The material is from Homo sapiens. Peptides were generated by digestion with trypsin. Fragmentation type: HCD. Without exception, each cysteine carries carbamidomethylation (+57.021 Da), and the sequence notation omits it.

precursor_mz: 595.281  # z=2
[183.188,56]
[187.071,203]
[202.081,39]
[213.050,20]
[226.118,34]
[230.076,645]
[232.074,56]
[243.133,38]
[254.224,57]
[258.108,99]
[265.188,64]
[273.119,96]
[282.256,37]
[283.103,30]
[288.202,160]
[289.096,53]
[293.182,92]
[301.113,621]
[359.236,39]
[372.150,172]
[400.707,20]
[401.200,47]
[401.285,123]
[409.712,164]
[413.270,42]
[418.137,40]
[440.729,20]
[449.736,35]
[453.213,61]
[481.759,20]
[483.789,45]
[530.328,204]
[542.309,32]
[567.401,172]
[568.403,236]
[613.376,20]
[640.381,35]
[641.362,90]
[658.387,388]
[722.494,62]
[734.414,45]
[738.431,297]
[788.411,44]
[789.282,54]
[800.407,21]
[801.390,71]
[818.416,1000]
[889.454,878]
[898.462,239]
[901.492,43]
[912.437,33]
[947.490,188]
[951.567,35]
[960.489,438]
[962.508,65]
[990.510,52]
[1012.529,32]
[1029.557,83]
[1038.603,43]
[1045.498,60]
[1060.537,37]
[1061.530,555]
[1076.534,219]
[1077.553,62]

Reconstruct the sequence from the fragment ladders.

The precursor sits at m/z 595.281 with charge 2+, so the neutral mass is 1188.547 Da.

y ladder from the C-terminus, baseline water + proton = 19.018:
y2 288.202: +269.184 = tentatively L/I + R, order unknown
y3 401.285: +113.083 = L/I
y4 530.328: +129.043 = E
y5 658.387: +128.059 = Q
y6 818.416: +160.029 = C(+57.02)
y7 889.454: +71.038 = A
y8 960.489: +71.035 = A
From the last y ion up to MH+: 229.07 = tentatively D + N, order unknown

b series from the N-terminal end, starting value H+ (1.007):
b2 230.076: +229.069 = tentatively D + N, order unknown
b3 301.113: +71.037 = A
b4 372.150: +71.037 = A
b ion 789.282: +417.132 = a gap of unknown composition
(MH+ - H2O) less the final b ion: 382.26 = a gap of unknown composition

These steps get as far as {229.069}AACQEL{269.184}, leaving the gaps open. Any L could be I.

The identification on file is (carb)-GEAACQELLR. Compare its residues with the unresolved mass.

The gap of 229.069 is (carb)-GE, calculated 229.070.
The gap of 269.184 is LR, calculated 269.185.
Total: 1188.556 Da calculated, 1188.547 Da from the precursor.

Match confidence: 99%
Assignments: 202.081 (a2); 230.076 (b2); 232.074 (internal AC); 243.133 (internal EL); 258.108 (internal QE); 273.119 (a3); 283.103 (b3-H2O); 288.202 (y2); 289.096 (internal CQ); 301.113 (b3); 372.150 (b4); 400.707 (y6-H2O++); 401.200 (y6-NH3++); 401.285 (y3); 409.712 (y6++); 418.137 (internal CQE); 530.328 (y4); 640.381 (y5-H2O); 641.362 (y5-NH3); 658.387 (y5); 789.282 (b7); 800.407 (y6-H2O); 801.390 (y6-NH3); 818.416 (y6); 889.454 (y7); 960.489 (y8)